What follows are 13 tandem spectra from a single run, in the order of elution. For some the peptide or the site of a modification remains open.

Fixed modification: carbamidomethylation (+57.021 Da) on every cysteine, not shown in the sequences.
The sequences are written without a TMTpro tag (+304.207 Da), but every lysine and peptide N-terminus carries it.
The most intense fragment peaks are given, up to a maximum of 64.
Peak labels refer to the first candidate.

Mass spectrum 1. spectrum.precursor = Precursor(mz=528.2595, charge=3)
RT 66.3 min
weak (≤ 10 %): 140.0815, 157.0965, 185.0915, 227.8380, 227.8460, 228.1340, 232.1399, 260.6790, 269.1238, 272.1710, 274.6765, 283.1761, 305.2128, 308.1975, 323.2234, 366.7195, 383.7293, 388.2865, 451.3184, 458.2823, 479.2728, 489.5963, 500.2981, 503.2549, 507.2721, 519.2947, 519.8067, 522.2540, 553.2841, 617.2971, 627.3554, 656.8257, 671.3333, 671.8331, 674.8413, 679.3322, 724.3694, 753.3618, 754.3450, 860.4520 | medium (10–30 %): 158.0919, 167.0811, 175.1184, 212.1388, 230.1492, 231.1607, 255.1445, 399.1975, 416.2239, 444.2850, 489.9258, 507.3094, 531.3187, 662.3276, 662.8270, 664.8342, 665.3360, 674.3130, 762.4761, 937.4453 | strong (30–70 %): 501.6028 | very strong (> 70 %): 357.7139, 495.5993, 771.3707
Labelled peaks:
157.0965: internal SP-CO
158.0919: y1-NH3
167.0811: internal SP-H2O
175.1184: y1
185.0915: internal SP
231.1607: b1²⁺
232.1399: y2
269.1238: internal PGN
274.6765: b2²⁺
305.2128: tag ion
357.7139: b4-H3PO4²⁺
399.1975: y4-NH3
416.2239: y4
495.5993: prec-H3PO4³⁺
503.2549: y5
522.2540: prec-H2O³⁺
531.3187: b2-NH3
617.2971: y6
674.3130: y7
753.3618: y8-H2O
754.3450: y8-NH3
771.3707: y8
937.4453: y10-H3PO4
Suggested sequence: RSPS[Phospho]PGNSPSGR [99%]
Modifications: phosphorylation on S4; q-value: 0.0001; Taxon: Homo sapiens; Residues whose order the peaks leave open: P3-S4, P9-S10

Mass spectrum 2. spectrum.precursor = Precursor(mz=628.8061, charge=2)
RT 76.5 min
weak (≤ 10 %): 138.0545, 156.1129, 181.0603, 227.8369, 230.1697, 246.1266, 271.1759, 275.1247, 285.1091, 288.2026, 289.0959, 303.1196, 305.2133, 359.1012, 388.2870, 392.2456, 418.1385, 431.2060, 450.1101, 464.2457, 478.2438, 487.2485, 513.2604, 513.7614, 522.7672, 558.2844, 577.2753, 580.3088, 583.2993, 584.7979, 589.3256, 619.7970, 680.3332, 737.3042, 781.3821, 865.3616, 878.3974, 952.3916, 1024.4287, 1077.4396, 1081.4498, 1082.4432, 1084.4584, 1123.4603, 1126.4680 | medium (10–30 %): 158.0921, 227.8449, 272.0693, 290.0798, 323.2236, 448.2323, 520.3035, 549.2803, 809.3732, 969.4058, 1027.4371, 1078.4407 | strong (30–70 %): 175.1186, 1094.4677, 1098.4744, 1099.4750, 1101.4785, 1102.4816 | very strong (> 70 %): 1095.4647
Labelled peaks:
158.0921: y1-NH3
175.1186: y1
271.1759: y2-NH3
288.2026: y2
305.2133: tag ion
392.2456: b1
418.1385: internal QCE
431.2060: y3-NH3
448.2323: y3
450.1101: internal CEC
520.3035: b2
577.2753: y4
619.7970: prec-H2O²⁺
680.3332: b3
737.3042: y5
781.3821: a4
809.3732: b4
865.3616: y6
969.4058: b5
Suggested sequence: SQCECLR [99%]
Modifications: only the fixed ones; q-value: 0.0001; Taxon: Homo sapiens; Residues whose order the peaks leave open: none

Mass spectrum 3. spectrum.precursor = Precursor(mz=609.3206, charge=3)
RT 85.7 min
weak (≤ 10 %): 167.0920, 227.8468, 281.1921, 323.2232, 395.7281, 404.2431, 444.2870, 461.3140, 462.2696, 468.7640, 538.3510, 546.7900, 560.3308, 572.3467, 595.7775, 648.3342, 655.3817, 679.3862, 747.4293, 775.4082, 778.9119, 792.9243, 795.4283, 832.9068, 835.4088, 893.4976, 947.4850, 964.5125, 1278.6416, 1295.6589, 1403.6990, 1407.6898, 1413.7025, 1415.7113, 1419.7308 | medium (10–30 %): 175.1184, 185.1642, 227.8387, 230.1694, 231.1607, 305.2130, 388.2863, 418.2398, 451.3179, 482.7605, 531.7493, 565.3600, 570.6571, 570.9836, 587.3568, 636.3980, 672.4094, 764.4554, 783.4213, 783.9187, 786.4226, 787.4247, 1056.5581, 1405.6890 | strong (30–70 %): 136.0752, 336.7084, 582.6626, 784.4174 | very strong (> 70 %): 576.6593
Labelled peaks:
136.0752: Y immonium
231.1607: b1²⁺
305.2130: tag ion
336.7084: b3-H3PO4²⁺
418.2398: b4-H3PO4²⁺
451.3179: y1
461.3140: b1
482.7605: b5-H3PO4²⁺
531.7493: b5²⁺
546.7900: b6-H3PO4²⁺
565.3600: y2
572.3467: b2-NH3
576.6593: prec-H3PO4³⁺
595.7775: b6²⁺
636.3980: y3
672.4094: b3-H3PO4
747.4293: y4-NH3
764.4554: y4
893.4976: y5
964.5125: b5-H3PO4
1056.5581: y6
Suggested sequence: RQT[Phospho]YEQANK [99%]
Modifications: phosphorylation on T3; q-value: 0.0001; Taxon: Homo sapiens; Residues whose order the peaks leave open: Q2-T3

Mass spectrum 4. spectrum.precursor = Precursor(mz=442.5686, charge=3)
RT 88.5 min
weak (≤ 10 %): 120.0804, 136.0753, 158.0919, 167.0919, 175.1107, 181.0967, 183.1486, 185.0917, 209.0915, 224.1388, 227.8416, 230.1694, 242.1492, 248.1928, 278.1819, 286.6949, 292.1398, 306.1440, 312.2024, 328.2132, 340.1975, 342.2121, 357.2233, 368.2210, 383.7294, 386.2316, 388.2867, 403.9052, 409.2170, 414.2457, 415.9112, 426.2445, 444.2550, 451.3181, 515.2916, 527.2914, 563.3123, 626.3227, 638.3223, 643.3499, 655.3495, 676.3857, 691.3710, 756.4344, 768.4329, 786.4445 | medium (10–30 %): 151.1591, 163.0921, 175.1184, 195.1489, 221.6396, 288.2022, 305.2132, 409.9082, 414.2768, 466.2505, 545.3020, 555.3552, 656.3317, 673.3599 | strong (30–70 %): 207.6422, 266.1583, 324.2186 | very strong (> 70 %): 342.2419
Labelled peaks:
158.0919: y1-NH3
175.1184: y1
221.6396: b1²⁺
278.1819: b2²⁺
288.2022: y2
305.2132: tag ion
342.2121: b3²⁺
357.2233: y3-H3PO4
383.7294: b4-H2O²⁺
409.9082: prec-H3PO4³⁺
414.2768: a1
444.2550: y4-H3PO4
545.3020: y5-H3PO4
555.3552: b2
673.3599: y6-H3PO4
786.4445: y7-H3PO4
Suggested sequence: HLQTSS[Phospho]LR [60%]; or HLQTS[Phospho]SLR [20%]; or HLQT[Phospho]SSLR [15%]
The doubt is over which residue is modified.
Taxon: Homo sapiens

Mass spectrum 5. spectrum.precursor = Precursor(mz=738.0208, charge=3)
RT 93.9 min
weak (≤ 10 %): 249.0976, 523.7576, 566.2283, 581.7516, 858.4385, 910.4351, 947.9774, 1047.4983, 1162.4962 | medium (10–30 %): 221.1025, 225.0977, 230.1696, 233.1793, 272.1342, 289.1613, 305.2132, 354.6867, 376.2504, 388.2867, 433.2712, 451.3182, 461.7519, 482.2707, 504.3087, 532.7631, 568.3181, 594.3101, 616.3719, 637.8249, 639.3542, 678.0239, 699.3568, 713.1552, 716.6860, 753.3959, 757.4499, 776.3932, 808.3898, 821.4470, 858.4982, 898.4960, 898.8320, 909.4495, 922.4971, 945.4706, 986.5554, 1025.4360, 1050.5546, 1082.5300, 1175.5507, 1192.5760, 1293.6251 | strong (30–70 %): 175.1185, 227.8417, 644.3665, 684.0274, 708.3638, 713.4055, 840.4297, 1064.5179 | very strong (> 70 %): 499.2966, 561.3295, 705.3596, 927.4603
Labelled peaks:
175.1185: y1
225.0977: internal HS
272.1342: y2-NH3
289.1613: y2
305.2132: tag ion
376.2504: b1
433.2712: b2
482.2707: y4-NH3
499.2966: y4
504.3087: b3
532.7631: y10-H3PO4²⁺
561.3295: b4
568.3181: y5-H3PO4
581.7516: y10²⁺
594.3101: b9²⁺
637.8249: b10²⁺
639.3542: y6-H3PO4
644.3665: b5-CH4SO
705.3596: prec-H3PO4³⁺
708.3638: b5
716.6860: prec-CH4SO³⁺
753.3959: y7-H3PO4
757.4499: b6-CH4SO
808.3898: b14-H3PO4²⁺
821.4470: b6
840.4297: y8-H3PO4
858.4982: b7-CH4SO
922.4971: b7
927.4603: y9-H3PO4
986.5554: b8-CH4SO
1025.4360: y9
1050.5546: b8
1064.5179: y10-H3PO4
1162.4962: y10
1192.5760: y11-H3PO4
1293.6251: y12-H3PO4
Suggested sequence: AGAGM[Oxidation]ITQHSSNAS[Phospho]PINR [99%]
Modifications: oxidation on M5 and phosphorylation on S14; Taxon: Homo sapiens; Residues whose order the peaks leave open: S11-S14, P15-I16

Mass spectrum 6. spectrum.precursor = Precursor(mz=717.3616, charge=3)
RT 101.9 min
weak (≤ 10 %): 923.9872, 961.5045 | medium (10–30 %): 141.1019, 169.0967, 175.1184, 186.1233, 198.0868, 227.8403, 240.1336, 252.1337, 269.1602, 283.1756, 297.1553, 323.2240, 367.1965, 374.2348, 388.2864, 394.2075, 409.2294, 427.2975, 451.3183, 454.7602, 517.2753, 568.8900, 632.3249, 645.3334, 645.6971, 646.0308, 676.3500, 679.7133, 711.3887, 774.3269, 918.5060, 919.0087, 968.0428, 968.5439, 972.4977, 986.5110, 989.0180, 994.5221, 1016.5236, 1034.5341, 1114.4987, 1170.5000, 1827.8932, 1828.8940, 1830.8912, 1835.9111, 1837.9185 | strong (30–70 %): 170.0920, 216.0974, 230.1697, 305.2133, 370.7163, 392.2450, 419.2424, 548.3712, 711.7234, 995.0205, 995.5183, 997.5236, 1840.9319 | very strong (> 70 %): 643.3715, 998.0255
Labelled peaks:
175.1184: y1
305.2133: tag ion
392.2450: b1
409.2294: y3
643.3715: b4
676.3500: y6-H3PO4
774.3269: y6
1016.5236: y10-H3PO4
1114.4987: y10
Suggested sequence: SPPGPPAQPAATPTS[Phospho]PHR [85%]; or anything else [15%]
Modifications: phosphorylation on S15; Taxon: Homo sapiens; Residues whose order the peaks leave open: P2-G4, P5-Q8, P9-T12, P13-S15, P16-H17

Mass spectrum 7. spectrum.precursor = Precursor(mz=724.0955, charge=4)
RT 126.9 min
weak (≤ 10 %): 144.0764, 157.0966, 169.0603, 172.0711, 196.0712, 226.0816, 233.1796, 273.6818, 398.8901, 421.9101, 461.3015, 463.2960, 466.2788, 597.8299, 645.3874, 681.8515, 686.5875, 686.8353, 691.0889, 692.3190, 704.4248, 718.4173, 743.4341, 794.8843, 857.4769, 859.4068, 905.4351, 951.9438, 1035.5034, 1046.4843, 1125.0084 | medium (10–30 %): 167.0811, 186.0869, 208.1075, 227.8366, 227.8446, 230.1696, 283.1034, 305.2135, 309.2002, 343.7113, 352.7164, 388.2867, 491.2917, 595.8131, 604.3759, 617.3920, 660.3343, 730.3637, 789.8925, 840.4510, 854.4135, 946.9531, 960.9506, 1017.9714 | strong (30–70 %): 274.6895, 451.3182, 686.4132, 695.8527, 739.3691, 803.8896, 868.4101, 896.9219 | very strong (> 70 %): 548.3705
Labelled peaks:
144.0764: internal NG-CO
172.0711: internal NG
186.0869: internal GQ
274.6895: y2²⁺
305.2135: tag ion
309.2002: y3-H3PO4²⁺
352.7164: y4-H3PO4²⁺
451.3182: y1
463.2960: a1
491.2917: b1
548.3705: y2
595.8131: b8²⁺
604.3759: b2
617.3920: y3-H3PO4
660.3343: b9²⁺
695.8527: b10²⁺
704.4248: y4-H3PO4
718.4173: b3
730.3637: b11-H2O²⁺
739.3691: b11²⁺
794.8843: b12-H2O²⁺
803.8896: b12²⁺
859.4068: b13-H2O²⁺
868.4101: b13²⁺
896.9219: b14²⁺
951.9438: b15-H2O²⁺
960.9506: b15²⁺
1017.9714: b16²⁺
1046.4843: b17²⁺
Suggested sequence: WLNSGRGDEASEEGQNGSS[Phospho]PK [99%]
Modifications: phosphorylation on S19; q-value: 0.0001; Taxon: Homo sapiens; Residues whose order the peaks leave open: S4-D8, S18-S19

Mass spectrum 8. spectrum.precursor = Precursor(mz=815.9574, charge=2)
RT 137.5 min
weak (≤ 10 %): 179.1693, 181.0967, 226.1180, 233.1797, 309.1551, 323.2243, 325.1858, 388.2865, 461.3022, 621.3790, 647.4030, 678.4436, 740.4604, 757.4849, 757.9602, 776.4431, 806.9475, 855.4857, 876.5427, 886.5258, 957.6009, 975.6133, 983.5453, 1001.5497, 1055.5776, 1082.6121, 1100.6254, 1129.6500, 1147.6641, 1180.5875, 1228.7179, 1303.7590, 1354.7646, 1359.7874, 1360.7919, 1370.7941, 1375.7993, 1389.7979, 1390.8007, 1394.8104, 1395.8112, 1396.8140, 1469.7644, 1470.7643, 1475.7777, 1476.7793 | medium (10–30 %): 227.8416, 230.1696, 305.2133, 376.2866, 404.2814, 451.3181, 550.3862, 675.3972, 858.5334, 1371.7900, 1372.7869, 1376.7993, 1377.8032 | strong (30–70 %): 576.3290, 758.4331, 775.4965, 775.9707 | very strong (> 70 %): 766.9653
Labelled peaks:
226.1180: internal PQ
305.2133: tag ion
325.1858: internal PQV
376.2866: a1
404.2814: b1
451.3181: y1
461.3022: b2
550.3862: y2
576.3290: b3
647.4030: a4
675.3972: b4
678.4436: y3
757.4849: y4-H2O
758.4331: b5-H3PO4
766.9653: prec-H3PO4²⁺
775.4965: y4
806.9475: prec-H2O²⁺
855.4857: b6-H3PO4
858.5334: y5-H3PO4
957.6009: y6-H3PO4
983.5453: b7-H3PO4
1055.5776: y6
1082.6121: b8-H3PO4
1129.6500: y8-H3PO4
1180.5875: b8
Suggested sequence: VGDVT[Phospho]PQVK [99%]
Modifications: phosphorylation on T5; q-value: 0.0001; Taxon: Homo sapiens; Residues whose order the peaks leave open: none

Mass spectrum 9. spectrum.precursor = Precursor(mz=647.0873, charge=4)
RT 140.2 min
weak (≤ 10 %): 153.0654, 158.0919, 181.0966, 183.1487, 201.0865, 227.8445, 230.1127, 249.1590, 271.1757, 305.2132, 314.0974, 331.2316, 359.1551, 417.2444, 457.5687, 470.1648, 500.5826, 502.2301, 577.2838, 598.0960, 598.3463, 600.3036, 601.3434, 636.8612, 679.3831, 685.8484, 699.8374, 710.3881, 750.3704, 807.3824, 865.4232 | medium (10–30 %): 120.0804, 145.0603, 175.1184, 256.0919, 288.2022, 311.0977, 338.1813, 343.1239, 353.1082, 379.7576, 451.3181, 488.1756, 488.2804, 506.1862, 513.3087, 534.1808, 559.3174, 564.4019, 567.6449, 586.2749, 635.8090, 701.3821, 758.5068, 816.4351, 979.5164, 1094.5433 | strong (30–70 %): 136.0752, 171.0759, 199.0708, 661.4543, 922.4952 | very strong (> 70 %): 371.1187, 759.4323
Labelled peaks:
120.0804: F immonium
305.2132: tag ion
331.2316: y3²⁺
379.7576: y4²⁺
451.3181: y1
457.5687: b6³⁺
500.5826: b7³⁺
564.4019: y2
601.3434: b5-H3PO4²⁺
636.8612: b6-H3PO4²⁺
661.4543: y3
685.8484: b6²⁺
701.3821: b7-H3PO4²⁺
750.3704: b7²⁺
758.5068: y4
807.3824: y11-H3PO4²⁺
865.4232: b9-H3PO4²⁺
922.4952: y5-NH3
Suggested sequence: KHS[Phospho]EEAEFT[Phospho]PPLK [99%]
Modifications: phosphorylation on S3 and phosphorylation on T9; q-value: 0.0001; Taxon: Homo sapiens; Residues whose order the peaks leave open: K1-A6, F8-T9

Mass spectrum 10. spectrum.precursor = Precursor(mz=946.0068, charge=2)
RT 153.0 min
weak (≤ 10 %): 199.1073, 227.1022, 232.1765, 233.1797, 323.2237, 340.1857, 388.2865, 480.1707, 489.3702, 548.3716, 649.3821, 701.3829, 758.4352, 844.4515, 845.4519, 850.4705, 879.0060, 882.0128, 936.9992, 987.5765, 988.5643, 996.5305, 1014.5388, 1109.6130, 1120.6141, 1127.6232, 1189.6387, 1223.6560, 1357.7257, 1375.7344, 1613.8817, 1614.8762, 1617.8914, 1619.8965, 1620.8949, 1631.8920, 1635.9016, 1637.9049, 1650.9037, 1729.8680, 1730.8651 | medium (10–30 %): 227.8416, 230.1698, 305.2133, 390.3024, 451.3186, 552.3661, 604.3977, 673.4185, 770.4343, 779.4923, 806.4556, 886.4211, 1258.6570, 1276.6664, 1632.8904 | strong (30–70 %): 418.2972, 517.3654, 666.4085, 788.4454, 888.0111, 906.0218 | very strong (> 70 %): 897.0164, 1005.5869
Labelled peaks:
199.1073: internal PE-CO
227.1022: internal PE
305.2133: tag ion
340.1857: internal PEI
390.3024: a1
418.2972: b1
451.3186: y1
489.3702: a2
517.3654: b2
552.3661: y2
604.3977: b3
649.3821: y3-NH3
666.4085: y3
673.4185: b4-H3PO4
779.4923: y4
788.4454: b5-H3PO4
886.4211: b5
897.0164: prec-H3PO4²⁺
936.9992: prec-H2O²⁺
987.5765: y6-H2O
988.5643: y6-NH3
1005.5869: y6
1014.5388: b7-H3PO4
1120.6141: y7
1127.6232: b8-H3PO4
1189.6387: y8-H3PO4
1276.6664: y9-H3PO4
1375.7344: y10-H3PO4
Suggested sequence: LVSS[Phospho]DPEINTK [99%]
Modifications: phosphorylation on S4; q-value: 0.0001; Taxon: Homo sapiens; Residues whose order the peaks leave open: P6-E7

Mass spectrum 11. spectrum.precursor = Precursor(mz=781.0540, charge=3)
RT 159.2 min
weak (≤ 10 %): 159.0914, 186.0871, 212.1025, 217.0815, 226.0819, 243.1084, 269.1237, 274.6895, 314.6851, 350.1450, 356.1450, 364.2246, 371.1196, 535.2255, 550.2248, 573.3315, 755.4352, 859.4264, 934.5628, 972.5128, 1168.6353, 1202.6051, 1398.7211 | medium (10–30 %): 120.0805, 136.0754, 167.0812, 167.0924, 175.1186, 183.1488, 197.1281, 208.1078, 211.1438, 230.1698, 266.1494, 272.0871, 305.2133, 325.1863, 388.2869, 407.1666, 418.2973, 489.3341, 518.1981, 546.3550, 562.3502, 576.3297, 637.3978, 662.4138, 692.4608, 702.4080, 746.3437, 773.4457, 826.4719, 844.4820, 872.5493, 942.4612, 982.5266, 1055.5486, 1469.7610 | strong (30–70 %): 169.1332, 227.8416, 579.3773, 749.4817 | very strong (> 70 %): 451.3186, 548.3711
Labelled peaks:
243.1084: internal GQG
269.1237: internal PNG
305.2133: tag ion
418.2973: b1
451.3186: y1
489.3341: b2
546.3550: b3
562.3502: y2-NH3
573.3315: y8²⁺
579.3773: y2
692.4608: y3
702.4080: b5-H3PO4
749.4817: y4
773.4457: b6-H3PO4
844.4820: b7-H3PO4
934.5628: y6
942.4612: b7
Suggested sequence: LAGSS[Phospho]AASS[Phospho]PNGQGLQK [60%]; or LAGS[Phospho]SAASS[Phospho]PNGQGLQK [30%]; or LAGSS[Phospho]AAS[Phospho]SPNGQGLQK [5%]
The doubt is over which residue is modified.
Taxon: Homo sapiens

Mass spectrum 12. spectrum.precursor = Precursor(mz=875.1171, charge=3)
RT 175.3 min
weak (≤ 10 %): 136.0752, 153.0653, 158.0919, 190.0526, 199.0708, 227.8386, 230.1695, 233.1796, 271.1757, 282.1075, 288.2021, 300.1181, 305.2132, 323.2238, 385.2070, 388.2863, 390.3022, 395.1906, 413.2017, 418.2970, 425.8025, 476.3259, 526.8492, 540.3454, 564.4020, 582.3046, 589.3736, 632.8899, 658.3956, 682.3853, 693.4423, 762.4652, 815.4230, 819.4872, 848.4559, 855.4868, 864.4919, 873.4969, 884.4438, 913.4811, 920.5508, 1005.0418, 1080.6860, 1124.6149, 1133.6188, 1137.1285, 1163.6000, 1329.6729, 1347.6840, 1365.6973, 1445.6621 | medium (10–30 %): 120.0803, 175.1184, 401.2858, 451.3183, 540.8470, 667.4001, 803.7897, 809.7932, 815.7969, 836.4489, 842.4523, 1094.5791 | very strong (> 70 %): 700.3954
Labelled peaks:
158.0919: y1-NH3
175.1184: y1
271.1757: y2-NH3
282.1075: internal DPS-H2O
288.2021: y2
300.1181: internal DPS
305.2132: tag ion
390.3022: a1
401.2858: y3
413.2017: internal PSDI
418.2970: b1
425.8025: b2²⁺
476.3259: b3²⁺
540.8470: b4²⁺
589.3736: b5²⁺
632.8899: b6²⁺
667.4001: b7-H3PO4²⁺
682.3853: y6-H2O
700.3954: y6
815.4230: y7
842.4523: prec-H3PO4³⁺
884.4438: y8-H3PO4
913.4811: b11-H3PO4²⁺
1080.6860: b4
1094.5791: y10-H3PO4
1445.6621: y13-H3PO4
Suggested sequence: IKTEPSS[Phospho]PLS[Phospho]DPSDIIR [98%]
Modifications: phosphorylation on S7 and phosphorylation on S10; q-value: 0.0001; Taxon: Homo sapiens; Residues whose order the peaks leave open: S7-S10, P12-D14

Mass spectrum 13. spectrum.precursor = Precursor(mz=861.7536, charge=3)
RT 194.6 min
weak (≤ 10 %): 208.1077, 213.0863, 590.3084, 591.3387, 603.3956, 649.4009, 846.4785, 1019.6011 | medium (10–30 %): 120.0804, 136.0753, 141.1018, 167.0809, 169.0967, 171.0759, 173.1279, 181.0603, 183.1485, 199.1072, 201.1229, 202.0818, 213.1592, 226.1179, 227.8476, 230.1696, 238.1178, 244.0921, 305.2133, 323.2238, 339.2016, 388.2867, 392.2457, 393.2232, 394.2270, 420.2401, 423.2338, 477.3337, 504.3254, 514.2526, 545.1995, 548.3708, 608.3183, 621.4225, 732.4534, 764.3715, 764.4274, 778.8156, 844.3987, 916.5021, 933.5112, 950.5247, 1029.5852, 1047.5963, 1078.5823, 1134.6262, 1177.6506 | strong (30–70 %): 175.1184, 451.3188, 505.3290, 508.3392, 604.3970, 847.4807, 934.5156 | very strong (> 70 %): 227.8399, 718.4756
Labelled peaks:
120.0804: F immonium
175.1184: y1
305.2133: tag ion
392.2457: a1
420.2401: b1
423.2338: y3
590.3084: b3-H2O
608.3183: b3
649.4009: y5
764.3715: b5-H3PO4
764.4274: y6
950.5247: y8
1078.5823: y9
1177.6506: y10
Suggested sequence: DTSSS[Phospho]PTTGSTVQSVDLIFTR [60%]; or DTSS[Phospho]SPTTGSTVQSVDLIFTR [30%]
The doubt is over which residue is modified.
Taxon: Homo sapiens

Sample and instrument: Species: Homo sapiens. The study identifies TBK1 phosphorylation targets linked to ALS/FTD by comparing isogenic induced pluripotent stem cell lines with different TBK1 genotypes, both as proliferating stem cells and as induced excitatory neurons. Samples were multiplexed with TMTpro 18-plex labels and analysed by phosphoproteomics normalised to protein abundance. Experimental condition: method: TMTpro 18-plex, Orbitrap HCD MS2. Digestion was done with trypsin. Fragmentation was carried out by HCD.